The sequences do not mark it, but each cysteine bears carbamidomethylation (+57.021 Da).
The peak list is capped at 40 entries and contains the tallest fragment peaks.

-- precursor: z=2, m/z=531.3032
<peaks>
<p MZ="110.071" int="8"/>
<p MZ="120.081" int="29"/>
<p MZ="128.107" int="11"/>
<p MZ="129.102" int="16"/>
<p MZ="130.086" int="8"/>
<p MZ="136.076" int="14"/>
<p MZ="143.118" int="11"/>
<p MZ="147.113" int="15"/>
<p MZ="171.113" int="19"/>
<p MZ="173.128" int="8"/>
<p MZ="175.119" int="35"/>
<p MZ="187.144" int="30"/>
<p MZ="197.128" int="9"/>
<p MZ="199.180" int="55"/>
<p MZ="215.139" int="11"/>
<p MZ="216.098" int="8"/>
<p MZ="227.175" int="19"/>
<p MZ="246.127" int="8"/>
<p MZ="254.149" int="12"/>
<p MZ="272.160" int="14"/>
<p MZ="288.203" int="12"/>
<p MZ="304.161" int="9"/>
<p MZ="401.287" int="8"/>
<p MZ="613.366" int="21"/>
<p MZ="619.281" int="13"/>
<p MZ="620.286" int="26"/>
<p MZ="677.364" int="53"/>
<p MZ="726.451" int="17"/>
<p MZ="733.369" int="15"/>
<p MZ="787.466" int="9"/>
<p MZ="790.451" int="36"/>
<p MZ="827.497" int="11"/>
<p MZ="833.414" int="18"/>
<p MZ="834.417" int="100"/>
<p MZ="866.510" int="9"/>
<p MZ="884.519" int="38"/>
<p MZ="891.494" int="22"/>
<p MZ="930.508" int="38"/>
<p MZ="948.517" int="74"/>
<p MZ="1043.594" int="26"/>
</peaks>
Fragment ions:
143.118  a(2)
171.113  b(2)
175.119  y(1)
254.149  b(3)-H2O
272.160  b(3)
288.203  y(2)
401.287  y(3)
613.366  y(5)-CH4SO
677.364  y(5)
726.451  y(6)-CH4SO
790.451  y(6)
827.497  y(7)-CH4SO
884.519  y(8)-CH4SO
891.494  y(7)
930.508  y(8)-H2O
948.517  y(8)
Best match: IGTLM(ox)ELIR
Certainty: 0.99
Also possible: none found
Precursor error: -3.0 ppm
Matched intensity: 47%

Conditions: Origin (species): Nicotiana benthamiana. Enzymatic digestion was performed using trypsin. Where isotope peaks gave a fragment's charge, it was converted to its singly charged m/z.